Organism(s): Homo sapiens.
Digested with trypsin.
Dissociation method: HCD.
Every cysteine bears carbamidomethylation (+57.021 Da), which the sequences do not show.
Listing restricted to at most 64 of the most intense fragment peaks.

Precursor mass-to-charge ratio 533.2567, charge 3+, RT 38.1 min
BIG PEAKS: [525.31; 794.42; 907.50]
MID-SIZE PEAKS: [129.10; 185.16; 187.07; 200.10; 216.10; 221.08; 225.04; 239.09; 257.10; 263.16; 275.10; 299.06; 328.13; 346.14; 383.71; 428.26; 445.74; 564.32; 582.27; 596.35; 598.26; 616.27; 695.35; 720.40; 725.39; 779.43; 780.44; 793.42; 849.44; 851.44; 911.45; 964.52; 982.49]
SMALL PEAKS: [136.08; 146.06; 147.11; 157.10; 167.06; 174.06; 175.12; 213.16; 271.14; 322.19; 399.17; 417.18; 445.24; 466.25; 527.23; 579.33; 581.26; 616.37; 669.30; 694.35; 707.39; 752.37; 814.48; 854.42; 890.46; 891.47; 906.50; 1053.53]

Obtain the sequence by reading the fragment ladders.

Precursor m/z 533.2567, charge 3+, neutral mass 1596.748 Da.

In the y series, reading runs from the C-terminus and begins at water plus a proton (19.018):
y1 175.12: +156.10 = R
y 428.26: +253.14 = a gap that may be P + R (this step gives no order)
y 525.31: +97.05 = P
y 596.35: +71.04 = A
y 725.39: +129.04 = E
y 854.42: +129.03 = E
y 911.45: +57.03 = G
y 982.49: +71.04 = A
y 1053.53: +71.04 = A
From the last y ion to the whole peptide (MH+): 544.23 = unidentified residues

Beginning at a proton (1.007), read the b ions from the N-terminus:
b1 174.06: +173.05 = M with the terminal +42.01
b2 275.10: +101.04 = T
b3 346.14: +71.04 = A
b4 417.18: +71.04 = A
b6 616.27: +199.09 = a gap that may be A + Q (this step gives no order)

Across the two ladders, b 417.18 to the complement of y 1053.53: 128.05 = Q

Combined: (+42.01)-MTAAQAAGEEAP<gap 253.14>R. These steps give only the mass of each gap.

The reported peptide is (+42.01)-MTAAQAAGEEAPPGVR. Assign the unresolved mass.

The gap of 253.14 is PGV, calculated 253.143.
The peptide's calculated mass is 1596.757 Da.

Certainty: confident
Assignments:
- 175.12: y1
- 428.26: y4
- 525.31: y5
- 263.16: y5²⁺
- 596.35: y6
- 725.39: y7
- 854.42: y8
- 911.45: y9
- 982.49: y10
- 1053.53: y11
- 174.06: b1
- 275.10: b2
- 346.14: b3
- 417.18: b4
- 616.27: b6
- 707.39: y7-H2O
- 257.10: b2-H2O
- 328.13: b3-H2O
- 399.17: b4-H2O
- 527.23: b5-H2O
- 598.26: b6-H2O
- 669.30: b7-H2O
- 146.06: a1
- 129.10: internal GV-CO
- 157.10: internal GV
- 187.07: internal GE
- 200.10: internal AQ
- 271.14: internal AAQ